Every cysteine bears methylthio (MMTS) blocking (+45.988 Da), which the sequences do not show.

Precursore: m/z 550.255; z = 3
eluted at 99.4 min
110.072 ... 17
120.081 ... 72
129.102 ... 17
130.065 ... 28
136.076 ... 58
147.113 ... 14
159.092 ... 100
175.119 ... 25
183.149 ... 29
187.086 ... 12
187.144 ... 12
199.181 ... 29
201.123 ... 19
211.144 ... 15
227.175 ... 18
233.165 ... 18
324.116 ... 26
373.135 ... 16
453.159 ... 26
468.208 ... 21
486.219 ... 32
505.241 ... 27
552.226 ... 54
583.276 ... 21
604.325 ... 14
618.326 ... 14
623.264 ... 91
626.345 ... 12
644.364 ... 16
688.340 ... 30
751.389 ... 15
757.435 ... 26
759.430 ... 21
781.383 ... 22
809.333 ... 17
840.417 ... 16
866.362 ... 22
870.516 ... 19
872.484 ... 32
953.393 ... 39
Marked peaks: immonium W = 159.092 | y1+ = 175.119 | int IP-CO = 183.149 | int IS = 201.123 | int IP = 211.144 | y2+ = 324.116 | b3+ = 373.135 | y3+ = 453.159 | b4-H2O+ = 468.208 | b4+ = 486.219 | y4+ = 552.226 | b5+ = 583.276 | y5+ = 623.264 | y6+ = 809.333 | b8+ = 840.417 | y7+ = 866.362 | y8+ = 953.393
Match: QEDIPISGWAVECR (99%)
Modified residues: only the fixed ones
Molecular formula: C70H109N19O23S2
Matched intensity: 51%
Bond coverage: 11 of 13
Protein's organism: Rattus norvegicus
Residues the ladder does not order: Q1-D3
Likely also present: RPFGVSLLYIGWDK/3 at m/z 550.97, with y1+ = 147.113 | y4+ = 505.241 | y5+ = 618.326 | b7+ = 757.435 | y6+ = 781.383 | b8+ = 870.516

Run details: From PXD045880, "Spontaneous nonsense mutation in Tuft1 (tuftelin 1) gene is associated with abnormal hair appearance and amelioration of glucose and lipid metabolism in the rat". Sample species: Rattus norvegicus. Sample conditions: strain: BXH6 recombinant inbred; material: liver; genotype: wild type. Proteins were cut into peptides with trypsin. The fragmentation method was HCD, and the measurements were made on Orbitrap Exploris 480.